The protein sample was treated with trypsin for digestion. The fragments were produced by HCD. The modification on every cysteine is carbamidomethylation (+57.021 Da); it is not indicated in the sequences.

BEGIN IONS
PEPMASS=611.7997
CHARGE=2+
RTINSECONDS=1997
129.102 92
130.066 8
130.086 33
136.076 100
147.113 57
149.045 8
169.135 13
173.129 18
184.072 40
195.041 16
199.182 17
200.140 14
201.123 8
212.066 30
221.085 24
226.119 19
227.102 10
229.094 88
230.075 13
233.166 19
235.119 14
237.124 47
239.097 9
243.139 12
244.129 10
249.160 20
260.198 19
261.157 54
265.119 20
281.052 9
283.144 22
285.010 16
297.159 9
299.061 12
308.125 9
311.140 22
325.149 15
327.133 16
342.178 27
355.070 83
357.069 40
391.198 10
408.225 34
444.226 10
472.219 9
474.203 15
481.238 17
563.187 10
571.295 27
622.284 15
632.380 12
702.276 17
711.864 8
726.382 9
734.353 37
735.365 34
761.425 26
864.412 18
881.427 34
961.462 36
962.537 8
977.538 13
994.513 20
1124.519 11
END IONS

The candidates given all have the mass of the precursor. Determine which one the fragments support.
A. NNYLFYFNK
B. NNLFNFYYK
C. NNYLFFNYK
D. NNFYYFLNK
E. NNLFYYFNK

Option E, NNLFYYFNK. b and y ions matched: 6 for A, 6 for B, 4 for C, 5 for D and 9 for E.

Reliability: 99%
Fragment assignments:
  129.102 y1-H2O
  130.086 y1-NH3
  136.076 Imm-Y
  147.113 y1
  212.066 b2-NH3
  229.094 b2
  244.129 y2-NH3
  261.157 y2
  325.149 b3-NH3
  342.178 b3
  391.198 y3-NH3
  408.225 y3
  472.219 b4-NH3
  474.203 internal FYY
  571.295 y4
  734.353 y5
  881.427 y6
  994.513 y7